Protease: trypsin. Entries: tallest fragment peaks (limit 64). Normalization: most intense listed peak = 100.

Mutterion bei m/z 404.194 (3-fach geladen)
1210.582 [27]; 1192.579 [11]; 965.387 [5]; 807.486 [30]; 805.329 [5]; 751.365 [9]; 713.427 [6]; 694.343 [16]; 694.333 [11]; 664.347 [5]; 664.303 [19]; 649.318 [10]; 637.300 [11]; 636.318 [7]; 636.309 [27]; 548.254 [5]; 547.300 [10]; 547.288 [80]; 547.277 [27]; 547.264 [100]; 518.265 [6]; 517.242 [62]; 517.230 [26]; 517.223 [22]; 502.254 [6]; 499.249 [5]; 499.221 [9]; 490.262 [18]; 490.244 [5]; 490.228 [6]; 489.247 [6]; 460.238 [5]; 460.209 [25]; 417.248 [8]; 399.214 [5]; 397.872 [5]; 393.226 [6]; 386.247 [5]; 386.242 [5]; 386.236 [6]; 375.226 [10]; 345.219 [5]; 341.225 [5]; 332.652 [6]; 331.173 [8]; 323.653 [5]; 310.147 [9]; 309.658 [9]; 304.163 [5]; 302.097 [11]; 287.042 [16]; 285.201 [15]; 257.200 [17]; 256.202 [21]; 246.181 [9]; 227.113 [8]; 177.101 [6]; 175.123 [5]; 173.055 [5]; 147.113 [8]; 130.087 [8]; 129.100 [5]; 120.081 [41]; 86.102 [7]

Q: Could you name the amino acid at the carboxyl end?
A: K, that is, lysine.

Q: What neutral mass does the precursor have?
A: 1209.560 Da = 3 × (m/z − 1.00728).

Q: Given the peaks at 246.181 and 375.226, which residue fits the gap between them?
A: Observed difference: 129.045. Matching residue: glutamate (E). Residue mass: 129.043.

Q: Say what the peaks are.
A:
| m/z | ion |
|---|---|
| 147.113 | y1 |
| 246.181 | y2 |
| 375.226 | y3 |
| 490.244 | y4 |
| 547.277 | y5 |
| 694.343 | y6 |
| 751.365 | y7 |
| 331.173 | b3 |
| 460.209 | b4 |
| 517.242 | b5 |
| 664.303 | b6 |
| 332.652 | b6^2+ |
| 965.387 | b9 |
| 130.087 | y1-NH3 |
| 227.113 | b2-NH3 |
| 499.221 | b5-H2O |
| 323.653 | b6-H2O^2+ |
| 636.309 | a6 |
| 302.097 | int(GDE) |
| 120.081 | immonium F |

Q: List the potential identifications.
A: SRSEGFGDEVK
Confidence in the match: near certain
Other contenders: none close

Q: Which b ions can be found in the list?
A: b3, b4, b5, b6 and b9.

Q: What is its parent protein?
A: Glutamyl-tRNA(Gln) amidotransferase subunit A (gatA, P56114, Helicobacter pylori), residues 318 to 328.

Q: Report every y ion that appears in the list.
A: y1, y2, y3, y4, y5, y6 and y7.